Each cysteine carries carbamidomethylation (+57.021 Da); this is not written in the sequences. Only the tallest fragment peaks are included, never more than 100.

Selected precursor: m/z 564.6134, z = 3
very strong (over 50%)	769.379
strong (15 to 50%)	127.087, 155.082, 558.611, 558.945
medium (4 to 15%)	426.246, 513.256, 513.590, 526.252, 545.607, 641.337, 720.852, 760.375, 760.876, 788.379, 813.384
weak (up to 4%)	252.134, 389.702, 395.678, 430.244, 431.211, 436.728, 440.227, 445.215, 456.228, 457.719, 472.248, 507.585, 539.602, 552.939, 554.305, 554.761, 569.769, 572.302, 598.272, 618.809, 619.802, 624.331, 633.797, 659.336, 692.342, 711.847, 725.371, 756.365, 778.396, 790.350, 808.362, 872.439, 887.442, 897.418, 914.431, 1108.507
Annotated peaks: {"769.379": "y16(2+)", "127.087": "a2", "558.945": "p-NH3(3+)", "558.611": "p-H2O(3+)", "155.082": "b2", "720.852": "y15(2+)", "426.246": "y4", "545.607": "y17(3+)", "641.337": "b7", "813.384": "y9", "513.590": "y16(3+) isotope", "513.256": "y16(3+)", "526.252": "b11(2+)", "633.797": "b14(2+)", "554.305": "y6", "778.396": "b8", "756.365": "y8", "914.431": "y10", "618.809": "y13(2+)", "440.227": "b9(2+)", "692.342": "y14(2+)", "1108.507": "y12", "457.719": "y10(2+)", "711.847": "y15-H2O(2+)", "252.134": "b3", "554.761": "y12(2+)", "569.769": "b12(2+)", "389.702": "b8(2+)", "456.228": "b5", "598.272": "b13(2+)", "430.244": "internal PGFK"}
Candidates:
* GPPGFKGHTGDSGAPGPR (confidence 0.99)
PTMs: none
Monoisotopic mass: 1690.8176 Da
Matched intensity: 84%
Bonds covered: 14 of 17
Measured neutral mass: 1690.818 Da

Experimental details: Experimental condition: run type: standard. Which fragmentation method? HCD. These are synthetic peptides, not a digest.